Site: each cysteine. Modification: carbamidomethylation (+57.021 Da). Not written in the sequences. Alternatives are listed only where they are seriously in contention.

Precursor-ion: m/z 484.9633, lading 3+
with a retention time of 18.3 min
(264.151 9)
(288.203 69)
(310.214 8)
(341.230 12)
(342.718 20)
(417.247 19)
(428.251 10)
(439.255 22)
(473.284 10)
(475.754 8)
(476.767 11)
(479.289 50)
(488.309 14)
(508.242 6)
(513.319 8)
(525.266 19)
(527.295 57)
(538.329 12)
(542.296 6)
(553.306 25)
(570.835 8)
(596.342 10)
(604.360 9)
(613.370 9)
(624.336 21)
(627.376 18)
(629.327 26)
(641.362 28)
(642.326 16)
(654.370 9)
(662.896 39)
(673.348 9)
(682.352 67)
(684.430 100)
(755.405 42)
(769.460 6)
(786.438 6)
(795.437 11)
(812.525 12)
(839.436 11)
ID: KALDNVKPVLEVK
ID confidence: near certain, 99%
Elemental formula: C66H117N17O19
Explained intensity: 48%
Backbone bonds with an ion: 9 of 12
Residues whose order the peaks leave open: P8-V9, L10-E11, V12-K13
Peak assignments: y4 = 488.309, y6 = 684.430, y6++ = 342.718, y7 = 812.525, y9++ = 513.319, y10++ = 570.835, y11++ = 627.376, y12++ = 662.896, b4 = 428.251, b5 = 542.296, b6 = 641.362, b7 = 769.460, b11++ = 604.360, b5-NH3 = 525.266, b6-NH3 = 624.336, a6 = 613.370, precursor-NH3+++ = 479.289, internal-PVL = 310.214, internal-PVLE = 439.255

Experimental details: Sample: Myxococcus xanthus DK 1622. Conditions of this sample: strain: DK1622 background; material: cells. Proteolysis: trypsin. Tandem mass spectra were obtained on Orbitrap Exploris 480 by means of HCD fragmentation.